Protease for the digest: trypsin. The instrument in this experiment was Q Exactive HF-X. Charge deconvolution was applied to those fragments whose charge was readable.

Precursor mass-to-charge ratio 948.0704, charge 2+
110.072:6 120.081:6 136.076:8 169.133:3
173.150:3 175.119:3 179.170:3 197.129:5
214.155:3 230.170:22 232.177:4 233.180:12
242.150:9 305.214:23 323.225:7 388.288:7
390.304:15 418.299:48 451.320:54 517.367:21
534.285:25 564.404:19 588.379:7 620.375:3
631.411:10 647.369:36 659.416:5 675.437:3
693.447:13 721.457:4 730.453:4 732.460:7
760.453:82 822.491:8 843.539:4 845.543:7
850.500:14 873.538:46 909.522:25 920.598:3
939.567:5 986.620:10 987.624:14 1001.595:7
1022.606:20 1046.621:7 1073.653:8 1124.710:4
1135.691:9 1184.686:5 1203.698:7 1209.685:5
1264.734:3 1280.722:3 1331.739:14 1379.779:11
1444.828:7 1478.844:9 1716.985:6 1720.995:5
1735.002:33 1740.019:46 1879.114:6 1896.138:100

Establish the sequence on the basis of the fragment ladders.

A precursor at m/z 948.0704 with charge 2+ means a neutral mass of 1894.126 Da.

Reading the y ions from the C-terminus, with water plus a proton (19.018) as the start:
y1 451.320: +432.302 = K(+304.21)
y2 564.404: +113.084 = L/I
y3 693.447: +129.043 = E
y4 822.491: +129.044 = E
y5 909.522: +87.031 = S
y6 1022.606: +113.084 = L/I
y7 1135.691: +113.085 = L/I
y8 1264.734: +129.043 = E
From the end of the y ladder to the whole peptide (MH+): 630.40 = a gap of unknown composition

b-ion series, N-terminus onward, starting at 1.007 (a proton):
b1 418.299: +417.292 = L/I with the terminal +304.21
b2 517.367: +99.068 = V
b3 631.411: +114.044 = N
b4 760.453: +129.042 = E
b5 873.538: +113.085 = L/I
b6 986.620: +113.082 = L/I
b7 1073.653: +87.033 = S
b9 1331.739: +258.086 = tentatively E + E
b10 1444.828: +113.089 = L/I
From: last b ion; to: whole peptide (MH+ - H2O); difference: 432.29 = K(+304.21)

Spectrum assigned to [+304.2071]-LVNEILSEELK[+304.2071] (calc. 1894.127 Da). The steps do not tell L from I, so the letters chosen there are not shown by the ladders.

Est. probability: 0.99
Assignments:
451.320,y1+
564.404,y2+
693.447,y3+
822.491,y4+
909.522,y5+
1022.606,y6+
1135.691,y7+
1264.734,y8+
418.299,b1+
517.367,b2+
631.411,b3+
760.453,b4+
873.538,b5+
986.620,b6+
1073.653,b7+
1331.739,b9+
1444.828,b10+
675.437,y3-H2O+
1184.686,b8-H2O+
390.304,a1+
732.460,a4+
845.543,a5+
939.567,parent-NH3++
305.214,intact tag